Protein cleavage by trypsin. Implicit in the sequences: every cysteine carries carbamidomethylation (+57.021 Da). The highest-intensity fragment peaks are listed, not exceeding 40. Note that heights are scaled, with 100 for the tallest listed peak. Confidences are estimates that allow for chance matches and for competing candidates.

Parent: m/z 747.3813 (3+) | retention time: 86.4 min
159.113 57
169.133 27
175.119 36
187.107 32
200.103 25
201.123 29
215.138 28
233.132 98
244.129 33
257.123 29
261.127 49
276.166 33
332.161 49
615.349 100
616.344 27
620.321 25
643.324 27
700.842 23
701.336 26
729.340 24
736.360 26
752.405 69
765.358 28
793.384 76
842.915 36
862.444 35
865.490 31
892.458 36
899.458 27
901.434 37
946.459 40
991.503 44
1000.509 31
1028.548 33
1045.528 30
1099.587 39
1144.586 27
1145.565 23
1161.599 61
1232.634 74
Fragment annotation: {"159.11": "a2", "175.12": "y1", "187.11": "b2", "200.10": "internal AQ", "244.13": "b3", "257.12": "internal GAQ", "276.17": "y2", "615.35": "y5", "643.32": "y11++", "700.84": "y12++", "736.36": "y13++", "752.41": "y6", "793.38": "y14++", "842.92": "y15++", "865.49": "y7", "899.46": "y16++", "1028.55": "y8", "1099.59": "y9"}
Ranking:
1. SVGAQLVNAN[+0.9840]GEAYIHPLETR	confident
Modified residues: deamidation on N10
Calculated monoisotopic mass: 2239.1233 Da
Backbone bonds with an ion: 15 of 20
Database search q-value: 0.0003
Stretches of unproven order: S1-V2, A4-Q5, G11-E12, P17-E19